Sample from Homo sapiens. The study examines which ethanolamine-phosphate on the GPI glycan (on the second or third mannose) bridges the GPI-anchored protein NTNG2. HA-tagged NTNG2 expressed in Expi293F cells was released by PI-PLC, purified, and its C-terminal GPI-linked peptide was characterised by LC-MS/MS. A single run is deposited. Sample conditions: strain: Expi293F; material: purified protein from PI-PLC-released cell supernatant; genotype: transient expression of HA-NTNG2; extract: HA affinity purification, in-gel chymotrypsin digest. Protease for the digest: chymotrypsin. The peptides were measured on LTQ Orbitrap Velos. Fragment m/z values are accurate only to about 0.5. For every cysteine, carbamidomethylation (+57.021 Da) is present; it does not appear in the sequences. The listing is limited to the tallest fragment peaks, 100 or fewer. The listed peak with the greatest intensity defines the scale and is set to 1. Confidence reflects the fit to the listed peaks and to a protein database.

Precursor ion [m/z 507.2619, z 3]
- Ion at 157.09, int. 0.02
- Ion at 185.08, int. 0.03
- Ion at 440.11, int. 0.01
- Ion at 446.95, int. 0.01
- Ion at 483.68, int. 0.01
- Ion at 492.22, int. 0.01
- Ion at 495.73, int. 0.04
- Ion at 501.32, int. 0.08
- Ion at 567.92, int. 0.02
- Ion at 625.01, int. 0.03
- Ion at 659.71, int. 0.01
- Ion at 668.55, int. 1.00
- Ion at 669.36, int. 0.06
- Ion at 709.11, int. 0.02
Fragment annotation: y9^2 567.92 | y10^2 +N 625.01 | y11^2 +S 668.55 | b2 +AI 185.08 | parent-H2O^3 501.32
Possible identities:
- AISNIEVIGRCKC 90%
Formula: C62H110N20O20S2
Calculated mass: 1518.7647 Da
Mass error: -0.5 ppm
Bonds covered: 3 of 12
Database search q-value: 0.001
Measured neutral mass: 1518.764 Da